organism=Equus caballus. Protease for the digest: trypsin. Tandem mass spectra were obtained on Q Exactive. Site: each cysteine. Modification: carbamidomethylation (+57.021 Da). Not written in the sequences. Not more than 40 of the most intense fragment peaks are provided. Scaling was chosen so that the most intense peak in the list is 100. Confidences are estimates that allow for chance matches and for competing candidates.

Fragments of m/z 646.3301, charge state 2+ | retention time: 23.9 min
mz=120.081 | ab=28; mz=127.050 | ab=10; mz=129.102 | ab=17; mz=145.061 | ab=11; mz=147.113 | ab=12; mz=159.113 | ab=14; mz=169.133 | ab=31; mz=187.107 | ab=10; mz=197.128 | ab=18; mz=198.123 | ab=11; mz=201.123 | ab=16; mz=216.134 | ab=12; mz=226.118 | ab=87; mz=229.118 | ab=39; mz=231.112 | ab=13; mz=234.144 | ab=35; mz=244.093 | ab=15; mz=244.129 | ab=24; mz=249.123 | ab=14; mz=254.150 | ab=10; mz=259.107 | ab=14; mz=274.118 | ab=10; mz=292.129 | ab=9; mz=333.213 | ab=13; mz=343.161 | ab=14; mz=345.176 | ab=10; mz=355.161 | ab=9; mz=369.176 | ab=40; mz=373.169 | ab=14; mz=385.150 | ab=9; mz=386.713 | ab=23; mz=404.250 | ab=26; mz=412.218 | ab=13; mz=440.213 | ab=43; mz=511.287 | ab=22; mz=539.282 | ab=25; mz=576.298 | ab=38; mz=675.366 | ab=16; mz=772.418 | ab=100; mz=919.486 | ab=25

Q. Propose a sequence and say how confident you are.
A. GSVEFPVGDAVSK
Probability: 99%

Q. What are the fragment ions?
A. 120.081 Imm-F; 127.050 b2-H2O; 129.102 y1-H2O; 145.061 b2; 147.113 y1; 159.113 SV-CO internal; 169.133 PV-CO internal; 187.107 SV internal; 197.128 PV internal; 201.123 VE-CO internal; 216.134 a3; 226.118 b3-H2O; 229.118 VE internal; 234.144 y2; 244.093 GDA internal; 244.129 b3; 254.150 PVG internal; 333.213 y3; 343.161 VGDA internal; 345.176 a4; 355.161 b4-H2O; 369.176 PVGD internal; 373.169 b4; 386.713 y8(2+); 404.250 y4; 440.213 PVGDA internal; 539.282 PVGDAV internal; 576.298 y6; 675.366 y7; 772.418 y8; 919.486 y9

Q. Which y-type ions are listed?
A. y1, y2, y3, y4, y6, y7, y8 and y9.